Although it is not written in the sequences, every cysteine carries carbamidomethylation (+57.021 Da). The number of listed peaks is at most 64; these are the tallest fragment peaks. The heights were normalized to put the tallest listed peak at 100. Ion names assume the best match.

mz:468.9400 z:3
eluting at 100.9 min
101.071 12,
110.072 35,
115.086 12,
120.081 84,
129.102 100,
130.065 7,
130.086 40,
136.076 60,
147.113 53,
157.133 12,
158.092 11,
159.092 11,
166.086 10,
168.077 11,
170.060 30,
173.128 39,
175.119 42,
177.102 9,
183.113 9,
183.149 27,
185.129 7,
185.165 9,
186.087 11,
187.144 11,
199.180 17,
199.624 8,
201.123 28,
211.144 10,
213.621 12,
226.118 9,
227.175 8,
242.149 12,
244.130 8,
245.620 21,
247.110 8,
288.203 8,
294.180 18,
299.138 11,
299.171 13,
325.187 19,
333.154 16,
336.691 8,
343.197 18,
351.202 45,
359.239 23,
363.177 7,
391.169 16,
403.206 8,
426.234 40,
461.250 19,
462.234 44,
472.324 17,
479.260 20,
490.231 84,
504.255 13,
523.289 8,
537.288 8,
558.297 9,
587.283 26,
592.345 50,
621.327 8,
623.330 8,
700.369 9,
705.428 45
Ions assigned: y1 = 147.113, y2 = 294.180, y3 = 351.202, y4 = 479.260, y5 = 592.345, y6 = 705.428, b2 = 244.130, b3 = 343.197, b4 = 490.231, b4 2+ = 245.620, b5 = 587.283, b6 = 700.369, y1-H2O = 129.102, y1-NH3 = 130.086, y4-H2O = 461.250, y4-NH3 = 462.234, y9-NH3 2+ = 523.289, b2-H2O = 226.118, b3-H2O = 325.187, b4-CH4SO = 426.234, b11-NH3 2+ = 621.327, internal-QG-CO = 158.092, internal-PL-CO = 183.149, internal-QG = 186.087, internal-LI-CO = 199.180, internal-PL = 211.144, internal-LI = 227.175, internal-IQ = 242.149, internal-VM[Oxidation] = 247.110, internal-IQG = 299.171, internal-QGF = 333.154, imm(Q) = 101.071, imm(F) = 120.081
ID: DKVM[Oxidation]PLIIQGFK (very likely)
PTMs: oxidation on M4
Formula: C65H109N15O17S
Theoretical neutral mass: 1403.7847 Da
Species: Homo sapiens
Order not fixed by the main ion series: D1-K2

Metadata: The sample analysed here came from Homo sapiens. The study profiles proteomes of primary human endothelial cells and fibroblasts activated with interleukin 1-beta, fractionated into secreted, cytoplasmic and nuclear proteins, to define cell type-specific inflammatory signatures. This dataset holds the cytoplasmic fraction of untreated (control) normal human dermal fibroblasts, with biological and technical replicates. Recorded for this sample: material: primary fibroblasts; treatment: untreated control; extract: cytoplasmic fraction; method: LC-MS/MS data-dependent, Q Exactive, label-free. The protease here was trypsin. The fragments were produced by HCD.